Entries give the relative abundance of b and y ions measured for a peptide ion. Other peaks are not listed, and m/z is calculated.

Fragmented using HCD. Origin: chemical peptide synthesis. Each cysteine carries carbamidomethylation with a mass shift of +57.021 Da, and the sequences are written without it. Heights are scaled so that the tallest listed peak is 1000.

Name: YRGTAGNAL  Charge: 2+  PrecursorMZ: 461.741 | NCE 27
<pre>
132.10=340 (y1+)
203.14=190 (y2+)
303.65=10 (b6++)
320.17=30 (b2+)
360.67=120 (b7++)
396.19=210 (b8++)
478.24=60 (b4+)
549.28=170 (b5+)
606.30=190 (b6+)
720.34=1000 (b7+)
791.38=540 (b8+)
</pre>

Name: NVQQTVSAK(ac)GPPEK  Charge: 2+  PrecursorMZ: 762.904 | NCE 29
<pre>
147.11=220 (y1+)
214.12=240 (b2+)
342.18=280 (b3+)
373.21=70 (y3+)
470.26=490 (y4+)
527.28=470 (y5+)
697.39=250 (y6+)
768.43=160 (y7+)
855.46=1000 (y8+)
954.53=390 (y9+)
1055.57=760 (y10+)
1183.63=390 (y11+)
1311.69=210 (y12+)
</pre>

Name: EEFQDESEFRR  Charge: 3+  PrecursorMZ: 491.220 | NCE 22
<pre>
239.65=30 (y3++)
259.09=70 (b2+)
347.69=80 (y5++)
412.21=200 (y6++)
469.72=1000 (y7++)
533.75=790 (y8++)
607.28=890 (y9++)
671.80=50 (y10++)
</pre>